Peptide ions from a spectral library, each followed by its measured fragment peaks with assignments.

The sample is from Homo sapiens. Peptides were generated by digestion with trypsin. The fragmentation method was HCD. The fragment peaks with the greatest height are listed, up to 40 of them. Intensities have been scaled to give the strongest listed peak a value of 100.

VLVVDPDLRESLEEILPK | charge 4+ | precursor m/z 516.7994
(244.167; 100.0) "y2"
(133.087; 93.2)
(213.161; 76.8) "b2"
(185.166; 70.0) "a2"
(171.150; 28.8) "int VV-CO"
(177.114; 27.8)
(312.230; 26.3) "b3"
(102.056; 19.6) "immonium E"
(769.931; 19.1) "y13++"
(147.114; 18.7) "y1"
(599.376; 17.8) "y5"
(357.251; 17.8) "y3"
(226.156; 17.4) "y2-H2O"
(129.103; 15.6) "y1-H2O"
(120.082; 14.0)
(470.337; 12.3) "y4"
(314.173; 11.9) "int VVD"
(770.420; 10.7)
(728.411; 10.0) "y6"
(131.071; 9.8)
(239.150; 9.6)
(199.145; 9.6) "int VV"
(827.435; 9.3) "y14++"
(327.202; 8.2)
(940.468; 8.0)
(698.344; 7.8)
(283.177; 7.5)
(513.619; 7.0) "y13+++"
(535.262; 7.0)
(215.140; 6.8)
(155.071; 6.6)
(526.326; 6.5) "b5"
(1069.518; 6.4)
(514.289; 6.4)
(259.093; 6.2) "int EE"
(663.884; 6.0) "y11++"
(791.474; 5.9)
(267.207; 4.1)
(130.087; 3.7) "y1-NH3"
(459.279; 3.7)
Conf.: firm

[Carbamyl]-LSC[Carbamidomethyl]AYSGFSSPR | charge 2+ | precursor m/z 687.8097
(129.102; 100.0) "a1"
(900.417; 60.8) "y8"
(737.357; 55.5) "y7"
(157.097; 52.1) "b1"
(971.457; 41.5) "y9"
(120.081; 33.5) "immonium F"
(136.076; 30.5) "immonium Y"
(650.326; 29.2) "y6"
(272.172; 27.8) "y2"
(295.140; 27.1)
(384.186; 27.1)
(175.119; 26.3) "y1"
(228.099; 22.7)
(147.113; 21.8)
(133.043; 21.0) "immonium C(cam)"
(143.118; 19.2)
(972.444; 19.0)
(313.150; 18.2)
(110.072; 16.7)
(255.145; 16.6) "y2-NH3"
(361.027; 16.6)
(446.234; 16.5) "y4"
(270.181; 15.3)
(130.087; 14.7)
(105.066; 14.6)
(359.203; 14.6) "y3"
(244.129; 14.4) "b2"
(171.113; 14.2)
(1218.508; 13.6) "y11"
(319.108; 13.1) "int SC[Carbamidomethyl]A"
(173.129; 11.9)
(201.123; 11.4)
(193.097; 7.4)
(115.087; 7.3)
(101.071; 7.0)
(234.695; 6.9)
(248.070; 6.9) "int SC[Carbamidomethyl]"
(232.075; 6.8) "int C[Carbamidomethyl]A"
(644.420; 6.7)
(362.025; 6.6)
Conf.: firm

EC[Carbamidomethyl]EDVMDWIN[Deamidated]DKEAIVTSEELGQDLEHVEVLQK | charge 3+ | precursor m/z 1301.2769
(516.141; 100.0) "b4-H2O"
(1394.728; 100.0) "y12"
(615.209; 96.5) "b5-H2O"
(633.218; 75.4) "b5"
(388.256; 66.9) "y3"
(852.493; 66.3) "y7"
(487.323; 63.7) "y4"
(272.071; 62.2) "b2-H2O"
(222.512; 60.7)
(616.367; 59.2) "y5"
(275.171; 58.3) "y2"
(258.145; 50.6) "y2-NH3"
(290.082; 49.2) "b2"
(1209.652; 47.8) "y10"
(981.536; 46.3) "y8"
(1362.694; 45.5) "y24++"
(1419.231; 45.0) "y25++"
(147.113; 43.3) "y1"
(138.055; 41.7)
(534.151; 40.3) "b4"
(715.435; 39.3) "y6"
(129.103; 37.7) "y1-H2O"
(1507.814; 37.4) "y13"
(1569.782; 34.5) "y27++"
(1065.370; 34.5) "b8"
(257.161; 33.7) "y2-H2O"
(129.066; 32.9)
(1953.973; 32.8) "y17"
(671.337; 31.6)
(697.868; 30.6) "y12++"
(1094.625; 30.6) "y9"
(1512.277; 30.2) "y26++"
(1178.445; 29.5) "b9"
(879.285; 28.4) "b7"
(1027.528; 28.2)
(977.495; 27.8) "y17++"
(1295.281; 27.4) "precursor-H2O+++"
(130.087; 26.1) "y1-NH3"
(222.526; 23.4)
(222.536; 20.4)
Conf.: firm